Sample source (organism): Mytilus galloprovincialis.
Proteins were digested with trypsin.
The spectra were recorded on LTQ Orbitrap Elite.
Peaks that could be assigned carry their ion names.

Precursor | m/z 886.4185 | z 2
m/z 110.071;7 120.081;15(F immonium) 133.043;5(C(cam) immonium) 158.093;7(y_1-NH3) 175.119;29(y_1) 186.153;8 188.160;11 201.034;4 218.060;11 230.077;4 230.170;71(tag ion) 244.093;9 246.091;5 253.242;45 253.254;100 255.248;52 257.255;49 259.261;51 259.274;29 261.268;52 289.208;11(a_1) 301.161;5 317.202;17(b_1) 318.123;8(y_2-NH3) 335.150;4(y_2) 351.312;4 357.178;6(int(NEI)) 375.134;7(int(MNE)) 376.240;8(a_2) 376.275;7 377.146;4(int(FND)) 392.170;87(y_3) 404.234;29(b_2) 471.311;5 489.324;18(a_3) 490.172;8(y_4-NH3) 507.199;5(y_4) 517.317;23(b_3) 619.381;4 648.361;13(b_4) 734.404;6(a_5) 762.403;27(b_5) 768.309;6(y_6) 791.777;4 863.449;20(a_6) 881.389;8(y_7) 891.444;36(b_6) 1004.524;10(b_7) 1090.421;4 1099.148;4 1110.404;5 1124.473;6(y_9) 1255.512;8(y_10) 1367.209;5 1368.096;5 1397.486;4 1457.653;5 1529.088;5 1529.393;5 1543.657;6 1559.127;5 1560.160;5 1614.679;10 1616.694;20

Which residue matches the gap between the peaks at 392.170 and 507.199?
Spacing 115.029 -> aspartate (D), residue mass 115.027.

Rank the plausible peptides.
[+229.1629]-SSLMNEIFNDGC[+57.0215]R 99%

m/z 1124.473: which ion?
m/z 1124.473 represents y_9, namely the last 9 residues (NEIFNDGCR), charge 1+.

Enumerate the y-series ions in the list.
y1, y2, y3, y4, y6, y7, y9 and y10.

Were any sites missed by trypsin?
None.